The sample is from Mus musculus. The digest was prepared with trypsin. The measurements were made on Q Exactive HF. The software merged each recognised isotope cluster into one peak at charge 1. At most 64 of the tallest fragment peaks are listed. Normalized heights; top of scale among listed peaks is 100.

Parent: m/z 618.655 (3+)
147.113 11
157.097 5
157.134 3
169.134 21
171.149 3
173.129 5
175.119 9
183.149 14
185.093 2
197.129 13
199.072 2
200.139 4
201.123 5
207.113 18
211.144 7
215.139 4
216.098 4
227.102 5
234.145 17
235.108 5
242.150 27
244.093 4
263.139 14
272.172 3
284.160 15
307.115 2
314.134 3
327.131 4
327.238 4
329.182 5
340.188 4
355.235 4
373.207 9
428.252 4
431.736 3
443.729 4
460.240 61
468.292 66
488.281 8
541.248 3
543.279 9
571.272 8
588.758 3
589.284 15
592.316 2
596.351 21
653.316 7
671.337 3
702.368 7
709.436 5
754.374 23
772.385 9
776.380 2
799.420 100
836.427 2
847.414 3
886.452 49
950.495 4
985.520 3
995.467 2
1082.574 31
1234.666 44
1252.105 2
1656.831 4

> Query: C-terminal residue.
K, lysine.

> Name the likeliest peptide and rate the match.
#1 LSQVN[Deamidated]GATPVSPIEPESK: high

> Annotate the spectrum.
m/z 147.11: y1
m/z 157.10: int SP-28
m/z 169.13: int PV-28
m/z 173.13: a2
m/z 183.15: int PI-28
m/z 185.09: int SP
m/z 197.13: int PV
m/z 201.12: b2
m/z 211.14: int PI
m/z 216.10: int SQ
m/z 227.10: int EP
m/z 234.15: y2
m/z 244.09: int N[Deamidated]GA
m/z 284.16: int PVS
m/z 314.13: int PES
m/z 329.18: b3
m/z 340.19: int PIE
m/z 428.25: b4
m/z 443.73: y8^2
m/z 460.24: y4
m/z 543.28: b5
m/z 571.27: y5-18
m/z 589.28: y5
m/z 592.32: y11^2
m/z 653.32: int PIEPES
m/z 671.34: b7
m/z 702.37: y6
m/z 754.37: b8-18
m/z 772.39: b8
m/z 799.42: y7
m/z 886.45: y8
m/z 950.50: b10-18
m/z 985.52: y9
m/z 1082.57: y10

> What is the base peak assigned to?
That peak, m/z 799.420, is y7: the last 7 residues (PIEPESK), charge 1+.

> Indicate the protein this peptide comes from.
Myb-binding protein 1A (Mybbp1a, Q7TPV4), residues 1270 to 1287.